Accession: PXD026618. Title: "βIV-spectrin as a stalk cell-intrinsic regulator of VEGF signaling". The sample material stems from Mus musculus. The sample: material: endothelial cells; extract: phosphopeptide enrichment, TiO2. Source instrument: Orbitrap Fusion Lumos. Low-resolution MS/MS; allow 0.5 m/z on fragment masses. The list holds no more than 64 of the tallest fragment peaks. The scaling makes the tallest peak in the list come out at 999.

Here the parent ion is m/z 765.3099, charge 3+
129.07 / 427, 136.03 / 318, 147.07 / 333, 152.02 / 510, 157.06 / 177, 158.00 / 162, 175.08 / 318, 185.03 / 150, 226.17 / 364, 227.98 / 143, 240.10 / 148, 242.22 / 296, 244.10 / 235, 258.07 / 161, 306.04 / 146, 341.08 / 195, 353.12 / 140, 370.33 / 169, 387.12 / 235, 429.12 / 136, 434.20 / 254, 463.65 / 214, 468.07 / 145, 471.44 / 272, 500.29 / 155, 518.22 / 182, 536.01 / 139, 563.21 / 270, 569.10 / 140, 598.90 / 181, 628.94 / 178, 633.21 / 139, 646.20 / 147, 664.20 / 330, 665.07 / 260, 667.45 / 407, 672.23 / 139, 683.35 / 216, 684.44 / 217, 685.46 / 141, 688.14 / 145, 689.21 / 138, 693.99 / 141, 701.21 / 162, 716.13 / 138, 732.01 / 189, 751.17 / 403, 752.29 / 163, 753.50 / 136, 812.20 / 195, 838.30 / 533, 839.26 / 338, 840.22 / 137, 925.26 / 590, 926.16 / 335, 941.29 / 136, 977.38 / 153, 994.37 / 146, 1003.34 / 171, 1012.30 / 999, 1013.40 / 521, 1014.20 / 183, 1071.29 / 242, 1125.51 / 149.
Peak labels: 175.08 y1 +R | 306.04 y2 +M | 434.20 y3 +Q | 563.21 y4 +E | 664.20 y5 +T | 751.17 y6 +S | 838.30 y7 +S | 1012.30 y9 +SS | 1125.51 y10 +L | 242.22 b2 +IQ | 701.21 b6 | 157.06 y1-H2O | 646.20 y5-H2O | 994.37 y9-H2O | 353.12 b3-NH3 | 925.26 b8 or y8 | 752.29 y6 isotope | 839.26 y7 isotope | 1013.40 y9 isotope
Possible identities:
* IQQDSES(ph)GDELSSSSTEQMR, 0.60
* IQQDS(ph)ESGDELSSSSTEQMR, 0.40
The site of the modification is ambiguous.
From protein: Rho GTPase-activating protein 12 (Arhgap12, Q8C0D4) | Organism: Mus musculus